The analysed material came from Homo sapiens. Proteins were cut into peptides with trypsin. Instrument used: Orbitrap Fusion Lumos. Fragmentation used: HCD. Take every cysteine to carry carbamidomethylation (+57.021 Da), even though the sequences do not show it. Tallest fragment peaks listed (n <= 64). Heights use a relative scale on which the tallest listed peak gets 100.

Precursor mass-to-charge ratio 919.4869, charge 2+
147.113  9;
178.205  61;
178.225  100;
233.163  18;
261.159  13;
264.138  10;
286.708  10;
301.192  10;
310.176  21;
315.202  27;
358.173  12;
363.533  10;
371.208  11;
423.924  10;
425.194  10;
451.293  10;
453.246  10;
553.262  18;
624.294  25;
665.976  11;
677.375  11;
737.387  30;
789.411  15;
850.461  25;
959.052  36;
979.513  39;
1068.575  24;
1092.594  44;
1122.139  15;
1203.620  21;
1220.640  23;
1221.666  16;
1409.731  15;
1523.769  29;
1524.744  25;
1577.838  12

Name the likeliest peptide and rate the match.
FIDK[GG]QLELLAQDYK
Estimated confidence: firm, 99%
Close rivals: n/a

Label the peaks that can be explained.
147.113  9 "y1";
178.205  61 "n/a";
178.225  100 "n/a";
233.163  18 "a2";
261.159  13 "b2";
264.138  10 "n/a";
286.708  10 "n/a";
301.192  10 "n/a";
310.176  21 "y2";
315.202  27 "n/a";
358.173  12 "b3-H2O";
363.533  10 "n/a";
371.208  11 "n/a";
423.924  10 "n/a";
425.194  10 "n/a";
451.293  10 "n/a";
453.246  10 "n/a";
553.262  18 "y4";
624.294  25 "y5";
665.976  11 "n/a";
677.375  11 "n/a";
737.387  30 "y6";
789.411  15 "y12++";
850.461  25 "y7";
959.052  36 "n/a";
979.513  39 "y8";
1068.575  24 "n/a";
1092.594  44 "y9";
1122.139  15 "n/a";
1203.620  21 "y10-NH3";
1220.640  23 "y10";
1221.666  16 "n/a";
1409.731  15 "n/a";
1523.769  29 "n/a";
1524.744  25 "n/a";
1577.838  12 "y12"